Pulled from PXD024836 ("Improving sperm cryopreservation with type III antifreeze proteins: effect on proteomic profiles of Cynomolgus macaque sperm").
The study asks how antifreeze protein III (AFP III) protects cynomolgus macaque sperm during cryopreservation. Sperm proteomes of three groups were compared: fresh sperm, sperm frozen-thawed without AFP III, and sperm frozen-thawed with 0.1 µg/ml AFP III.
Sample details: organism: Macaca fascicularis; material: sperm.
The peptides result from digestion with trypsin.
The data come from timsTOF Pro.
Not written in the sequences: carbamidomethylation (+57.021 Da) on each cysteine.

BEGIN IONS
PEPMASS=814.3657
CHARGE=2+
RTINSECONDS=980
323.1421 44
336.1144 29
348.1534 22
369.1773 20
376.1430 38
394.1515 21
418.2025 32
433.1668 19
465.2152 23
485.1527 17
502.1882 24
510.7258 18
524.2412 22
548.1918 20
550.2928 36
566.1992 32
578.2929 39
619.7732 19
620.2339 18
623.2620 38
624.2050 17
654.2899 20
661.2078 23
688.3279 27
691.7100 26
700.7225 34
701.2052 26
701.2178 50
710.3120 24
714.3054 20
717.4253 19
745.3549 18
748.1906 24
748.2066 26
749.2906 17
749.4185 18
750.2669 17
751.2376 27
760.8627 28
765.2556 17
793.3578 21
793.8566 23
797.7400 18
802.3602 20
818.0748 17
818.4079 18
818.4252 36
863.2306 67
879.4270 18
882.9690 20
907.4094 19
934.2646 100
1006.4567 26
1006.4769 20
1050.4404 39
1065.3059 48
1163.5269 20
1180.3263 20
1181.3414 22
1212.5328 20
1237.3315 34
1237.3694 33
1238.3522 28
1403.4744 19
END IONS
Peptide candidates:
  GHQAALGLMESDQDR 90%
Mods: none
Chemical formula: C65H106N22O25S
Calculated monoisotopic mass: 1626.7420 Da
Error: -15.5 ppm
Matched intensity: 13%
Measured neutral mass: 1626.717 Da
Stretches of unproven order: G1-Q3, G7-M9, E10-D12, Q13-R15
Marked peaks:
ion	m/z
b3	323.1421
y9	1050.4404
b6	578.2929
y3	418.2025
b5	465.2152
y10	1163.5269
y6	749.2906